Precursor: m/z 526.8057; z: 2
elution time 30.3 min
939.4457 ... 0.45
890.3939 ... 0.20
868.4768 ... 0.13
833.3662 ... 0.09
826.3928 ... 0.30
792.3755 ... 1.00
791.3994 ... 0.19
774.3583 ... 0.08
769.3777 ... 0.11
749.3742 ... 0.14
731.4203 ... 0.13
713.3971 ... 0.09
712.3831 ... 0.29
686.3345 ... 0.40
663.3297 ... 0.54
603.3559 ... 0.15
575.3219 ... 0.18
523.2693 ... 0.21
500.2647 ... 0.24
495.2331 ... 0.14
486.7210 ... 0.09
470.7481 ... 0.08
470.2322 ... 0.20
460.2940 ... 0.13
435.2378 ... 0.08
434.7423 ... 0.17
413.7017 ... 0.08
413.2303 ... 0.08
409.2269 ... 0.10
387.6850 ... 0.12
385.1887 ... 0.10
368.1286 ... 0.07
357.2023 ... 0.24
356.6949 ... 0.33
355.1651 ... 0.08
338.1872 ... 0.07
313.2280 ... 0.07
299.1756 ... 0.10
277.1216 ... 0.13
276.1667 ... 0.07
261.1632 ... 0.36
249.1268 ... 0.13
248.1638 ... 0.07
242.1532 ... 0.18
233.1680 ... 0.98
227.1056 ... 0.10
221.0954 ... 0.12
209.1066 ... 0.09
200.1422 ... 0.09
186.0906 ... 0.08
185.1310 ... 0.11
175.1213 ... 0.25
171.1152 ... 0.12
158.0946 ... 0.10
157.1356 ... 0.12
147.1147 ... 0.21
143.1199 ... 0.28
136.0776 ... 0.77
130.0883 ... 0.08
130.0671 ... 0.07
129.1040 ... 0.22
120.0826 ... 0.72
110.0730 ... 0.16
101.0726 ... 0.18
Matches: {"LAGVHDTAIR": "99%"}
Chemical formula: C45H77N15O14
Precursor error: +18.4 ppm
Bonds covered: 6 of 9
Species: Leuconostoc gasicomitatum
Precursor neutral mass: 1051.597 Da
Residues whose order the peaks leave open: L1-A2, T7-I9
Annotation:
356.6949  y6^2
712.3831  y6
175.1213  y1
242.1532  b3
575.3219  y5
434.7423  y8^2
110.0730  imm H
868.4768  y8
460.2940  y4
157.1356  a2
185.1310  b2
158.0946  y1-NH3
Apparently also in the isolation window: IFEYSHTR, 2+, precursor 526.77. Ions: b2 261.1632, y3 413.2303, y4 500.2647, y5 663.3297, y6 792.3755, y7 939.4457

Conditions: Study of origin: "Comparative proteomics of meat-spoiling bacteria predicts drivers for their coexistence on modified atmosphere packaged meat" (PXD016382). Recorded for this sample: material: bacterial cells; medium: meat simulation medium; time: exponential growth phase. enzyme=trypsin. Measured on Q Exactive HF-X (HCD).